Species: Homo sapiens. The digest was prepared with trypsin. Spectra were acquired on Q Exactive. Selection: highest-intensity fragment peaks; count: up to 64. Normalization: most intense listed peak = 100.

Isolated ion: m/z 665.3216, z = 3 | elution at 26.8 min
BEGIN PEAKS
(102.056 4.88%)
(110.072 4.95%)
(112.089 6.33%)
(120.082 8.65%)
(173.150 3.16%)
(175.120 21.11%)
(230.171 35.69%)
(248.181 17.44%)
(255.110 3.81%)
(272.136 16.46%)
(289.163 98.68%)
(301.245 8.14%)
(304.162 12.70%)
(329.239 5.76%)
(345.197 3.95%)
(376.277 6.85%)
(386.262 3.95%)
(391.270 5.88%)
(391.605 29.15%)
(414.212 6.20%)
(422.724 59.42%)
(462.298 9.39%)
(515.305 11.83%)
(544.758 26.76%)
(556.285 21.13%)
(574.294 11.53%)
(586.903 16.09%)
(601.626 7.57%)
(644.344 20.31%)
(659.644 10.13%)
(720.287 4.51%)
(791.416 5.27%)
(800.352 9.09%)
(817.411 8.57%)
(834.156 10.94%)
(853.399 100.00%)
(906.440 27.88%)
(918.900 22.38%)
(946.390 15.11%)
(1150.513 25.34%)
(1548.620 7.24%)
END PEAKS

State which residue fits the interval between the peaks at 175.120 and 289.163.
Observed difference: 114.043. Matching residue: asparagine (N). Residue mass: 114.043.

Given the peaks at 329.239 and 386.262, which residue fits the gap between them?
A difference of 57.023 is observed; it matches glycine (G), residue mass 57.021.

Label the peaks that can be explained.
102.056 = imm E, 120.082 = imm F, 175.120 = y1, 230.171 = intact tag, 272.136 = y2-NH3, 289.163 = y2, 301.245 = a1, 329.239 = b1, 386.262 = b2, 414.212 = y7-NH3++, 422.724 = y7++, 515.305 = b3, 544.758 = y9++, 556.285 = y5-H2O, 574.294 = y5, 644.344 = b4, 659.644 = prec-NH3+++, 791.416 = b5, 853.399 = b13++, 906.440 = b6, 1150.513 = b8

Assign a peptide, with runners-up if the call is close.
1) (tmt)-VGEEFDEDNRGLDNR (99%)

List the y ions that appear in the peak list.
y1, y2, y5, y7 and y9.

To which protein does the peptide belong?
Retinoid-binding protein 7 (RBP7, Q96R05), residues 67 to 81.

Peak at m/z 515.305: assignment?
The ion b3 accounts for m/z 515.305: the first 3 residues (VGE), charge 1+.

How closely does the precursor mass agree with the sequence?
The m/z calculates to 665.3186, so the error is +4.5 ppm.